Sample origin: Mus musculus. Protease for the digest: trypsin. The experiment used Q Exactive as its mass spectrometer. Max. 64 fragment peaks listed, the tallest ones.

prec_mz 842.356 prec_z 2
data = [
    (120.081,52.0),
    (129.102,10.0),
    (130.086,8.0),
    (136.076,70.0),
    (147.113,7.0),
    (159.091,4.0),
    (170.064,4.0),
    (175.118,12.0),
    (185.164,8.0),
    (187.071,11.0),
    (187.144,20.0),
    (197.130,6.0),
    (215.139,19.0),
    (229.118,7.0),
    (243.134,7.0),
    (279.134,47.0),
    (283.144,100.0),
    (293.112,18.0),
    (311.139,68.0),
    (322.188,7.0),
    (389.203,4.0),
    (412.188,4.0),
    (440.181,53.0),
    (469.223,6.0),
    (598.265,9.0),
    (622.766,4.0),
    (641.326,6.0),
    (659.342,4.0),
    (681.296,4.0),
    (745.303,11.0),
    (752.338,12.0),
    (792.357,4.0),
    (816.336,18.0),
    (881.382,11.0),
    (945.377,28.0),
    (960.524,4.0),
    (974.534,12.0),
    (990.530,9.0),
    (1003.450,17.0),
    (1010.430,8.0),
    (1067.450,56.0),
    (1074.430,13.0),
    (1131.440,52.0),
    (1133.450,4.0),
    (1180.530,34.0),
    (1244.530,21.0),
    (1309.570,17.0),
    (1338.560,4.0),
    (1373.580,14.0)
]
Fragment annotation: y1 +R at 175.118, y2 +F at 322.188, y3 +M[+15.9949] at 469.223, y4 +E at 598.265, y5 +M[+15.9949] at 745.303, y6 +A at 816.336, y7 +E at 945.377, y8 +E at 1074.430, y9 +G at 1131.440, y10 +L at 1244.530, y10++ at 622.766, y11 +E at 1373.580, b2 +FY at 311.139, b3 +E at 440.181, y6-CH4SO at 752.338, y7-CH4SO at 881.382, y8-CH4SO at 1010.430, y9-CH4SO at 1067.450, y10-CH4SO at 1180.530, y11-CH4SO at 1309.570, a2 at 283.144, a3 at 412.188, internal GE at 187.071, internal EL-CO at 215.139, internal EL at 243.134, internal YE at 293.112, imm(F) at 120.081, imm(Y) at 136.076
Match: FYELGEEAM[+15.9949]EM[+15.9949]FR
How sure: confident
Other candidates: none
Calculated monoisotopic mass: 1682.6956 Da; Matched intensity: 79%; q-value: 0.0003; Protein match: Potassium voltage-gated channel subfamily A member 2 (Kcna2, P63141); Residues: 115-127; Measured neutral mass: 1682.697 Da